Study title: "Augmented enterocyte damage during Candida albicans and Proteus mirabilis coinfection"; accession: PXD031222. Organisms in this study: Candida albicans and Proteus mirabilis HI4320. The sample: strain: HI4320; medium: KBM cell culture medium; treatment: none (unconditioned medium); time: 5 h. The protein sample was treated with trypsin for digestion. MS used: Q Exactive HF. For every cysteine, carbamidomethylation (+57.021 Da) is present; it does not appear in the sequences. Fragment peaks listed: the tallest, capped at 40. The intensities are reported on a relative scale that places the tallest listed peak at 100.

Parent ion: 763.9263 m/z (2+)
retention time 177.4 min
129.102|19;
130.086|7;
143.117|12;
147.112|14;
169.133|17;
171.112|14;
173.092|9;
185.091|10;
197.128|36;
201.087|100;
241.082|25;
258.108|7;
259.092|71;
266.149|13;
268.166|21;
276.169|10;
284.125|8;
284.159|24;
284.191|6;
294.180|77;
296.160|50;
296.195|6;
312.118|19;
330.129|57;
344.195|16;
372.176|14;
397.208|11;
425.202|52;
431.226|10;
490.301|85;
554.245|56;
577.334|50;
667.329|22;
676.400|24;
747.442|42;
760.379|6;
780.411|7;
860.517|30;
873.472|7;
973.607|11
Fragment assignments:
y1 +K: 147.112
y2 +F: 294.180
y4 +PV: 490.301
y5 +S: 577.334
y6 +V: 676.400
y7 +A: 747.442
y8 +L: 860.517
y9 +L: 973.607
b3 +[Gln->pyro-Glu]-QLA: 296.160
b4 +E: 425.202
b5 +E: 554.245
b6 +L: 667.329
b7 +L: 780.411
y1-H2O: 129.102
y1-NH3: 130.086
y2-H2O: 276.169
a2: 197.128
a3: 268.166
a4: 397.208
internal-AV-CO: 143.117
internal-AV: 171.112
internal-AE-CO: 173.092
internal-SP: 185.091
internal-AE: 201.087
internal-EE-H2O: 241.082
internal-EE: 259.092
internal-VSP-H2O: 266.149
internal-VSP: 284.159
internal-AEE-H2O: 312.118
internal-AEE: 330.129
internal-PVF: 344.195
internal-EEL: 372.176
internal-SPVF: 431.226
Sequences that fit:
1. [Gln->pyro-Glu]-QLAEELLAVSPVFK - confident
Mods: cyclisation to pyroglutamate on the N-terminus | Molecular formula: C72H115N15O21 | Intensity explained: 95% | Cleavages seen: 10 of 13 | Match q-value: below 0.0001 | Precursor neutral mass: 1525.838 Da | Order not shown by the fragments: Q1-A3, P11-V12